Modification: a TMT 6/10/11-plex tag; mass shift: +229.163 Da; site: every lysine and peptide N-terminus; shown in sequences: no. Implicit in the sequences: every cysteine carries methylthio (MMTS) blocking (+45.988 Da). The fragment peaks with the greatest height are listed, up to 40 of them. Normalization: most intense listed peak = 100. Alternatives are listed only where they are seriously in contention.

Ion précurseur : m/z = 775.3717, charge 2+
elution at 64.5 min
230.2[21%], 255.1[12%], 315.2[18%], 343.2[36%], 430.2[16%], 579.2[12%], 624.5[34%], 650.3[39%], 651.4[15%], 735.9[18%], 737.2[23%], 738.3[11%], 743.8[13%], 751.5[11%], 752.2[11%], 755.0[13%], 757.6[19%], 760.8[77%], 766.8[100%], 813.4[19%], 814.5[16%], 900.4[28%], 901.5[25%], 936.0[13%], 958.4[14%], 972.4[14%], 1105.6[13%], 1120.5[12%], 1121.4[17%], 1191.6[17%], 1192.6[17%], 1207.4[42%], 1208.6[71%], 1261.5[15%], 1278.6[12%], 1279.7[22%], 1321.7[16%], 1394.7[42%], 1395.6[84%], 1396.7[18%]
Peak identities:
y7: 737.2
y10: 1120.5
y11: 1207.4
b1: 343.2
b2: 430.2
b3: 579.2
b5: 813.4
b9: 1191.6
b10: 1278.6
y2-NH3: 255.1
a1: 315.2
y6 or b4: 650.3
y8 or b6: 900.4
precursor-H2O^2: 766.8
y7+i: 738.3
Call: LSCAYSGFSSPR - 99%
Modified residues: only the fixed ones
Molecular formula: C64[13C]4H105N16[15N]O20S2
Theoretical neutral mass: 1548.7268 Da
Source protein: Junctional adhesion molecule A (F11R, Q9Y624)
Residues: 48-59
Organism: Homo sapiens

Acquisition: Derived from Homo sapiens. Decellularised scaffolds were homogenised, lysed in SDS/TEAB, reduced, alkylated (MMTS) and trypsin-digested by FASP, then TMT-labelled and analysed by LC-MS/MS on an Orbitrap Fusion. Sample conditions: material: decellularised tumour scaffold; clinical group: myxoid liposarcoma. Proteolysis: trypsin. The spectra come from Orbitrap Fusion, and fragmentation was by CID. Fragment m/z values are accurate only to about 0.5.